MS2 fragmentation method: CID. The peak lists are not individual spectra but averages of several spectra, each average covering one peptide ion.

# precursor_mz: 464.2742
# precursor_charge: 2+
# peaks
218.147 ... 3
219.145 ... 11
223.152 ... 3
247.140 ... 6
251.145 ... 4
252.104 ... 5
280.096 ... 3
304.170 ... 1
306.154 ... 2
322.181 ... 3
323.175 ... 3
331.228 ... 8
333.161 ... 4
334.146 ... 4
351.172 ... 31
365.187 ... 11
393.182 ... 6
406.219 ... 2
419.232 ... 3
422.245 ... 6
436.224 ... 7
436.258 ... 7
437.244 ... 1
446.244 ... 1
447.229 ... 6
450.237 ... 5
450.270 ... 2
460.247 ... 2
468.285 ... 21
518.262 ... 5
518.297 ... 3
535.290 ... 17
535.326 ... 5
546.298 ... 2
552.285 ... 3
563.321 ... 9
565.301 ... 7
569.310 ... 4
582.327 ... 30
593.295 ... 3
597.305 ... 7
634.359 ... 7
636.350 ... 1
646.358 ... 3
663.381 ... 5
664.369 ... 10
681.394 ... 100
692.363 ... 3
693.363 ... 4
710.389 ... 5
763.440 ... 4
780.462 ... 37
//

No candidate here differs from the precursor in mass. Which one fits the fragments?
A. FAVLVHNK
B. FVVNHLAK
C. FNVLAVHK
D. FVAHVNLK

B, sequence FVVNHLAK. A count of matched b and y ions gives 1 for A, 10 for B, 1 for C and 3 for D.

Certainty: confident, 99%
Matched peaks: y(6) at 681.394; y(7) at 780.462; internal VNH at 351.172; y(5) at 582.327; y(4) at 468.285; a(2) at 219.145; internal NHL at 365.187; y(6)-NH3 at 664.369; y(3) at 331.228; y(5)-NH3 at 565.301; internal NHLA at 436.224; b(5) at 597.305; b(2) at 247.140; internal VVNH at 450.237; b(6) at 710.389; internal NH at 252.104; internal HL at 251.145; b(6)-NH3 at 693.363; a(5) at 569.310; y(2) at 218.147; internal HLA at 322.181; internal HL-CO at 223.152; y(4)-H2O at 450.270; b(4) at 460.247